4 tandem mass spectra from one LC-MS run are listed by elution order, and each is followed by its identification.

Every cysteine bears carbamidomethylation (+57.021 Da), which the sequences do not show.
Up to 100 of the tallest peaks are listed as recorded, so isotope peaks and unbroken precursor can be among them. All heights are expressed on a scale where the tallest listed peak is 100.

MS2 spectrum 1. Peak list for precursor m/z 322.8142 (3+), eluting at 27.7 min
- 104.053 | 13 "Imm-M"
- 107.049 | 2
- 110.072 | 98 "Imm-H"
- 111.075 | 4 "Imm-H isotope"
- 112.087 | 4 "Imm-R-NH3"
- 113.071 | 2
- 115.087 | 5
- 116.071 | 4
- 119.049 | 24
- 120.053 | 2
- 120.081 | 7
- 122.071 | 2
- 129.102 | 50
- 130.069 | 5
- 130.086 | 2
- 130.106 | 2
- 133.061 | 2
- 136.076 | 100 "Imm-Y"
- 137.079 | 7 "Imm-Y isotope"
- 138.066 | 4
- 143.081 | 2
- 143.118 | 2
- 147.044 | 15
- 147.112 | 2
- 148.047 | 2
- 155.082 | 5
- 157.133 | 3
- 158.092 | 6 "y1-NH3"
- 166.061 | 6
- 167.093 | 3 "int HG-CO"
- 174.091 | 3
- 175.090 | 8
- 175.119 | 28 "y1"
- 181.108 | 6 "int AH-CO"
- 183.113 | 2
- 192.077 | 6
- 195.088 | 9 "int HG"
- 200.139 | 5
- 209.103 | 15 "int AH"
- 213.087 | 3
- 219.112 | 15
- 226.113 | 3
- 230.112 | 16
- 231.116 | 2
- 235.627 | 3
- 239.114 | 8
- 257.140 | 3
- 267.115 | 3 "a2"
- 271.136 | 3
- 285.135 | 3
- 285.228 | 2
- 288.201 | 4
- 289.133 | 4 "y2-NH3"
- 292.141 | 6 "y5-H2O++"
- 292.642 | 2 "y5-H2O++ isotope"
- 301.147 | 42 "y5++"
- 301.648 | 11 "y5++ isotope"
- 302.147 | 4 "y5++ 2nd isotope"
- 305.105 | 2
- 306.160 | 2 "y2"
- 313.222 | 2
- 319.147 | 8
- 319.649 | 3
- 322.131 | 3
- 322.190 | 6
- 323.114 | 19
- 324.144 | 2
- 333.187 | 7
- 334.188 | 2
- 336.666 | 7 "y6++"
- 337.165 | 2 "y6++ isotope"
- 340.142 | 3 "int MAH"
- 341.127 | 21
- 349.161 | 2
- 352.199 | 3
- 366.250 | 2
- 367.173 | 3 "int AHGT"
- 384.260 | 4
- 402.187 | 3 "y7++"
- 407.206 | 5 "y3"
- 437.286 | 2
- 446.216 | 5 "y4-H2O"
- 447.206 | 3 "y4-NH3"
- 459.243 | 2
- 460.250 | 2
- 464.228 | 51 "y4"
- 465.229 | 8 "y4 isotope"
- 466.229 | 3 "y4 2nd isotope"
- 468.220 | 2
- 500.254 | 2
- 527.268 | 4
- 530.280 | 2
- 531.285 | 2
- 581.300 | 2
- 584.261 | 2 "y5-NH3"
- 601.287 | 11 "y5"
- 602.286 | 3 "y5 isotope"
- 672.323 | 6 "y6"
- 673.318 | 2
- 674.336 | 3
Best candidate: YMAHGTMR
Estimated probability: 99%
Alternative assignments: none
Modified residues: none; Intensity explained: 58%; Bonds covered: 7 of 7; Specificity: one end was not made by the enzyme

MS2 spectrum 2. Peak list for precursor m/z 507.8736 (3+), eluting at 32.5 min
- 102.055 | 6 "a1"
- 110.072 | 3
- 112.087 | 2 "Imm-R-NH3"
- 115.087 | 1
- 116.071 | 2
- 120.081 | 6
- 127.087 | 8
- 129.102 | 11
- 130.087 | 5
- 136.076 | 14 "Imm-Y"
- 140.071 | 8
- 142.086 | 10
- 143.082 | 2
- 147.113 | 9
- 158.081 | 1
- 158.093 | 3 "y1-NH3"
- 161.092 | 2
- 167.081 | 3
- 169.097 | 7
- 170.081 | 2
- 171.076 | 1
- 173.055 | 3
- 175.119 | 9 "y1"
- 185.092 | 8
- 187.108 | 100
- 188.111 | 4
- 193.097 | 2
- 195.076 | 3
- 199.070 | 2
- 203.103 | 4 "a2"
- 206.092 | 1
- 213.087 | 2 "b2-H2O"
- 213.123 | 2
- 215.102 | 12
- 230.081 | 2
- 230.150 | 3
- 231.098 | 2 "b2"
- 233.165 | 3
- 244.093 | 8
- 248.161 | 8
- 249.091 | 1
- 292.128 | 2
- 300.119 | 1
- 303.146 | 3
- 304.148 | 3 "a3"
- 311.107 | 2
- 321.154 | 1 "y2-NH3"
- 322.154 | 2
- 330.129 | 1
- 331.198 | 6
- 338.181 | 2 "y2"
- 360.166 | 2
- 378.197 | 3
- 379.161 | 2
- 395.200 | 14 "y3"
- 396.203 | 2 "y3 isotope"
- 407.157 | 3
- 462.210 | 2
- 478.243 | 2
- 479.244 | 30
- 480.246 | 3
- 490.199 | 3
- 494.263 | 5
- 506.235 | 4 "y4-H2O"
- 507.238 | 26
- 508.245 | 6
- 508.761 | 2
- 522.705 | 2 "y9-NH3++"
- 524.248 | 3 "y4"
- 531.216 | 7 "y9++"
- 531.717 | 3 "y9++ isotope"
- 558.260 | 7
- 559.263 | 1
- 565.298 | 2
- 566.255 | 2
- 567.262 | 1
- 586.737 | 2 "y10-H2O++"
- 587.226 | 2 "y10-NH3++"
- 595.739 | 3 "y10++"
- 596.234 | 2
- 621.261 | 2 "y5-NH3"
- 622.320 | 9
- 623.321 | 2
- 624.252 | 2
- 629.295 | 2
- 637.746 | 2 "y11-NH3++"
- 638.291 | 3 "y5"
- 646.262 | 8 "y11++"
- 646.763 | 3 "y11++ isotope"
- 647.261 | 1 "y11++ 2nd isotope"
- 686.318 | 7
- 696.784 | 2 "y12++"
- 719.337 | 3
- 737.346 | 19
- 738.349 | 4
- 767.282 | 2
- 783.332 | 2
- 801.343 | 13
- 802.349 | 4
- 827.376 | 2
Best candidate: ETTENESANEGYR and a sodium ion in place of a proton (+21.982 Da), position not fixed by the fragments
Estimated probability: 90%
Alternative assignments: none

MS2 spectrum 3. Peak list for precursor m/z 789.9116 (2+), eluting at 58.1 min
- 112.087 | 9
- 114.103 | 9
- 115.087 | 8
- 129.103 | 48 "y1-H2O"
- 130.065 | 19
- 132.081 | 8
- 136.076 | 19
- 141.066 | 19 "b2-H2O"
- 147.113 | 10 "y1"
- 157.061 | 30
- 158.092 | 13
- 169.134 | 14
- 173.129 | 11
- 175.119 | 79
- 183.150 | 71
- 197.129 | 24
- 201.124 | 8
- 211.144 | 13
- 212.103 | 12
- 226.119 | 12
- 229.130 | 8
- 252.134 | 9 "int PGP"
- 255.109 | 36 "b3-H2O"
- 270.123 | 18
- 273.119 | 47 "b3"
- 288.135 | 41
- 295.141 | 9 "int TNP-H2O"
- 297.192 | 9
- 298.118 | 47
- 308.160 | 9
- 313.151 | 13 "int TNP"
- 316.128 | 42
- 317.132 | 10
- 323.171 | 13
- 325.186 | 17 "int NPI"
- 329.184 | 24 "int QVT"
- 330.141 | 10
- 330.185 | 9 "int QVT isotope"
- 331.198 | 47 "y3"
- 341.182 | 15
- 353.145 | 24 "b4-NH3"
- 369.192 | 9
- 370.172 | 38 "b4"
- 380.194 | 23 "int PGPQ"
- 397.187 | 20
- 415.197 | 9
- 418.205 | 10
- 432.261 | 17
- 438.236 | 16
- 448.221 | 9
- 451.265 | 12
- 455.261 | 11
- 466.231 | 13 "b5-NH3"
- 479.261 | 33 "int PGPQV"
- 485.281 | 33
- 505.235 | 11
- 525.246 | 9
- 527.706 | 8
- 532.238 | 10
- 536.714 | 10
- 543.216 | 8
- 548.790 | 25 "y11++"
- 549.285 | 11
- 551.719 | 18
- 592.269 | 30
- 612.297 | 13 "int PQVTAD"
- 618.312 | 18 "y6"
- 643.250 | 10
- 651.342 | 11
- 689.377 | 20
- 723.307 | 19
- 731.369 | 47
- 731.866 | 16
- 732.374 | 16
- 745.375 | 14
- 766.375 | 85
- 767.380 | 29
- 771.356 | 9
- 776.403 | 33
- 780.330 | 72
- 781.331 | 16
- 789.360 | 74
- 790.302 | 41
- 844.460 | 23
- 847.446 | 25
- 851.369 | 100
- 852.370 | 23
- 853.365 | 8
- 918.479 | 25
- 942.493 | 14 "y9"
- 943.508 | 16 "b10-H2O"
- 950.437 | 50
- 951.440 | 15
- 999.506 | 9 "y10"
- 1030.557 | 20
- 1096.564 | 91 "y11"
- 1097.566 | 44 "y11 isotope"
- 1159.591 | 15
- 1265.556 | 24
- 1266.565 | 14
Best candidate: GTNPIPGPQVTADPSK
Estimated probability: 99%
Alternative assignments: none
Modified residues: none; Intensity explained: 28%; Bonds covered: 8 of 15; Specificity: one end was not made by the enzyme

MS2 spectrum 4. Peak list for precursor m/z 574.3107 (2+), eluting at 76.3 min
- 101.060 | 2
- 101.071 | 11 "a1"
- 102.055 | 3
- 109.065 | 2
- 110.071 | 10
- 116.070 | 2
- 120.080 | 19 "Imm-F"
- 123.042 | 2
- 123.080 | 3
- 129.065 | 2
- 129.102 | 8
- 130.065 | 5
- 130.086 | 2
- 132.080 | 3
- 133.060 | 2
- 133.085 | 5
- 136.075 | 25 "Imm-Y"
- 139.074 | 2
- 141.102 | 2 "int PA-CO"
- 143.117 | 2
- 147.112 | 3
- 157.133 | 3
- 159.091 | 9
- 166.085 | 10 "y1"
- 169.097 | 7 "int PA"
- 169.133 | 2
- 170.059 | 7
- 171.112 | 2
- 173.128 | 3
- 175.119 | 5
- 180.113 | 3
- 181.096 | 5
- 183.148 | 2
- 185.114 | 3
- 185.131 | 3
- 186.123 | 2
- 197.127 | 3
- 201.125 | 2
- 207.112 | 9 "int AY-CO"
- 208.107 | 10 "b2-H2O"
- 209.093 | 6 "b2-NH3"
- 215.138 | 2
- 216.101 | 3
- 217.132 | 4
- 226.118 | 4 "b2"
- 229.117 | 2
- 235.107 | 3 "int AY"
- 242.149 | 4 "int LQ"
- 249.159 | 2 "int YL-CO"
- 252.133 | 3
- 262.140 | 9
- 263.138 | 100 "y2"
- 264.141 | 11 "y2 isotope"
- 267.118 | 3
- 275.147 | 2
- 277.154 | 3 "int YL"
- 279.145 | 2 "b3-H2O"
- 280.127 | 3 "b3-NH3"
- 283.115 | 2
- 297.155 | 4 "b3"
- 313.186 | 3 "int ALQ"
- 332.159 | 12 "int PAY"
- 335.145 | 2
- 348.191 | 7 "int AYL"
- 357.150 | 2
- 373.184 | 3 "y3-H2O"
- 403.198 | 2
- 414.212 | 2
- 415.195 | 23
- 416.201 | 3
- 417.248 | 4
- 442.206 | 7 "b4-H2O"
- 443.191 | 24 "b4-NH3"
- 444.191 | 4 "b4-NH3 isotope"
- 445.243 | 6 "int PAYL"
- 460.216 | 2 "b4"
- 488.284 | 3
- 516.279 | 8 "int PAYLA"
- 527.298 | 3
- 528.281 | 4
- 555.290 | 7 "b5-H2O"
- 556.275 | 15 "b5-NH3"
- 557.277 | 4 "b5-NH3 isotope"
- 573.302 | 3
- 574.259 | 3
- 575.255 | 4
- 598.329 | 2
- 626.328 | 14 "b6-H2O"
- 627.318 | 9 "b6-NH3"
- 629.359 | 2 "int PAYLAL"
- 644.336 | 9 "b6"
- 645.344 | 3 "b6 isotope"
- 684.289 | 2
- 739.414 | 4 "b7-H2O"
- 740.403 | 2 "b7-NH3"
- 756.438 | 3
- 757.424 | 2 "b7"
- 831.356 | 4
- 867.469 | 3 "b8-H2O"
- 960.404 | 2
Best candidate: QPAYLALQPF
Estimated probability: 99%
Alternative assignments: none
Modified residues: none; Intensity explained: 65%; Bonds covered: 7 of 9; Specificity: one end was not made by the enzyme

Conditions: Taxonomy: Arabidopsis thaliana. Bead-bound IP proteins denatured in GdmCl, filter-aided (10 kDa) trypsin digestion, C18 StageTip desalting; nano-LC C18 90 min gradient on Q Exactive Plus, top-20 DDA HCD. Recorded for this sample: genotype: FER-GFP transgenic; treatment: FER-GFP pull-down. The protein sample was treated with trypsin for digestion. Fragmentation was carried out by HCD, with Q Exactive Plus as the instrument.